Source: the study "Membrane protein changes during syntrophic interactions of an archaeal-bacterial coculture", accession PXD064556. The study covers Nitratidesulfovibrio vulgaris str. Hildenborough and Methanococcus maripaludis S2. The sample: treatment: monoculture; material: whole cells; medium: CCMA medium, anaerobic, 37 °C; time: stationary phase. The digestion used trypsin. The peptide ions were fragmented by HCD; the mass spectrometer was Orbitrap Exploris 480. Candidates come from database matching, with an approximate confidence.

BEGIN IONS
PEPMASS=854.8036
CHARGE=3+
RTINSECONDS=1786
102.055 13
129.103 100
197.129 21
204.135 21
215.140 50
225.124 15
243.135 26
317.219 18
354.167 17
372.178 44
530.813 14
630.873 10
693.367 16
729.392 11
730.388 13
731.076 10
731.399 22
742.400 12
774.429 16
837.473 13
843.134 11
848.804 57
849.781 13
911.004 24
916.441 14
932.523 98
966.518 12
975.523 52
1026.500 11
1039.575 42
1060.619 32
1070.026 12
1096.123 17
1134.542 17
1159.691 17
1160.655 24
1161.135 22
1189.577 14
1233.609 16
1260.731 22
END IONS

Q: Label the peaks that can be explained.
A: y2+ +GK = 204.14, y3+ +L = 317.22, y8+ = 932.52, y9+ +K = 1060.62, y9++ = 530.81, y10+ +V = 1159.69, y11+ +T = 1260.73, y11++ = 630.87, y15++ = 837.47, y16++ +F = 911.00, y17++ +E = 975.52, y18++ +K = 1039.58, y19++ +L = 1096.12, y19+++ = 731.08, b2+ +EI = 243.14, b3+ +E = 372.18, b6+ +LKE = 742.40, b10+ = 1189.58, y1-H2O+ = 129.10, y17-H2O++ = 966.52, b2-H2O+ = 225.12, b3-H2O+ = 354.17, a1+ = 102.06, a2+ = 215.14, prec-H2O+++ = 848.80, internal PNFKEL = 729.39

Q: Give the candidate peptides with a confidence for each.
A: EIELKEFEGNITVKPNFKELGK (prob. 99%)